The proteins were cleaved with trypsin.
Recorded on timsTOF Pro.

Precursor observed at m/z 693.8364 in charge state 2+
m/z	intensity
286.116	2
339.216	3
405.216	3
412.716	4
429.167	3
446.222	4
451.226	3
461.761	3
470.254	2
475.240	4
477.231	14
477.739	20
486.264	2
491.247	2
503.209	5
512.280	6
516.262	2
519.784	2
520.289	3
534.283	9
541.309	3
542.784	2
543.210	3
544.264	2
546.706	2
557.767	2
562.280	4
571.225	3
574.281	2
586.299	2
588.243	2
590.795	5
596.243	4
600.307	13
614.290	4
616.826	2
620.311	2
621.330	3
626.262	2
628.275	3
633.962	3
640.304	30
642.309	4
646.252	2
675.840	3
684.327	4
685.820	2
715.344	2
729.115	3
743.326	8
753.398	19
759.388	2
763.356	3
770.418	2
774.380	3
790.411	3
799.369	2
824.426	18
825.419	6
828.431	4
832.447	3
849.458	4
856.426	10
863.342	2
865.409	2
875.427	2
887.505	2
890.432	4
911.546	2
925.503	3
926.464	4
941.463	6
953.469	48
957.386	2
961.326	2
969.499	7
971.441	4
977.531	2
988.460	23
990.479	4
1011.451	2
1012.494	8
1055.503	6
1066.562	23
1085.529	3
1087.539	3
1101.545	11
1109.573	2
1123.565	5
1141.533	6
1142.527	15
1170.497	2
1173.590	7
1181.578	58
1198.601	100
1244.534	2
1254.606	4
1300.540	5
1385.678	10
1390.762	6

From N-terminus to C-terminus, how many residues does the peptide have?
The peptide is 12 residues long.

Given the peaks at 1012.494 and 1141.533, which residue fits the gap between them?
Difference 129.039, in line with glutamate (E) (residue mass 129.043).

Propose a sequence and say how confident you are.
#1 GMPLYEHIAELN - 99%

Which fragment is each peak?
446.222 = y4 | 451.226 = internal EHIA | 544.264 = b5-H2O | 562.280 = b5 | 590.795 = y10-H2O^2+ | 640.304 = internal PLYEH | 825.419 = y7 | 941.463 = b8 | 971.441 = y8-NH3 | 988.460 = y8 | 1012.494 = b9 | 1101.545 = y9 | 1141.533 = b10 | 1181.578 = y10-NH3 | 1198.601 = y10 | 1254.606 = b11

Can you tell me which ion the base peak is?
m/z 1198.601 is assigned as y10, that is, the last 10 residues (PLYEHIAELN), charge 1+.

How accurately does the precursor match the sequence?
Compared with the calculated m/z (693.8397), the error amounts to -4.8 ppm.